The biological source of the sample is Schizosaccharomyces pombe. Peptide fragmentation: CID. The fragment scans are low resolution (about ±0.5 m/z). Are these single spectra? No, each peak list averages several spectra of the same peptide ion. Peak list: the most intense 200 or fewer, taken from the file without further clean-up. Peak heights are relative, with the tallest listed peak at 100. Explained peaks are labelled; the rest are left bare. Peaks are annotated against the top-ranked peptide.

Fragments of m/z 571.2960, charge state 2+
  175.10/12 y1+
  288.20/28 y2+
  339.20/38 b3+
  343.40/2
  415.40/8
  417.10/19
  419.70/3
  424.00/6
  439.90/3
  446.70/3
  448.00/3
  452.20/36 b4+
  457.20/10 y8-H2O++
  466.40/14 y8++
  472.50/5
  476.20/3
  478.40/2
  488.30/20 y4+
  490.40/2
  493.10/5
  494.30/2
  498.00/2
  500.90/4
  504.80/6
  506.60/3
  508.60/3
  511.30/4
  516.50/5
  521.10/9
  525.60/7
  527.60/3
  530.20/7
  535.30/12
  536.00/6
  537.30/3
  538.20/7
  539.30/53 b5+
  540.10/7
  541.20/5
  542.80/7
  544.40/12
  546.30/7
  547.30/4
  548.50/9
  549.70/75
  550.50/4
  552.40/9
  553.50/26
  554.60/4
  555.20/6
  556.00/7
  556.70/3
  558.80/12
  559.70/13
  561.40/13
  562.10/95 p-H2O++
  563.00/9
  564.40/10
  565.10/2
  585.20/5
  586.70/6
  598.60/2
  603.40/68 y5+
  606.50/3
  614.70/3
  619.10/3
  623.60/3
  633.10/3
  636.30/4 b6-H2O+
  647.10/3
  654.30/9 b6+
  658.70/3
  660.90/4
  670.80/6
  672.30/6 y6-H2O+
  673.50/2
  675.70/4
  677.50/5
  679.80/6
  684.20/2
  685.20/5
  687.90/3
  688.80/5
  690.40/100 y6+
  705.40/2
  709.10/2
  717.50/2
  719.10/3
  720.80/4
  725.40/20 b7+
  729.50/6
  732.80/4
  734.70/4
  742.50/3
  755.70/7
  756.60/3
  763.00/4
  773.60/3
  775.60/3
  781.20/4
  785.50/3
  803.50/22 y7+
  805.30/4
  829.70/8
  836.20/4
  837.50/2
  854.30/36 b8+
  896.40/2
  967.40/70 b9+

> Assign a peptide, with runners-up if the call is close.
Q[-17.0265]VQLSDAEIR
Match probability: 99%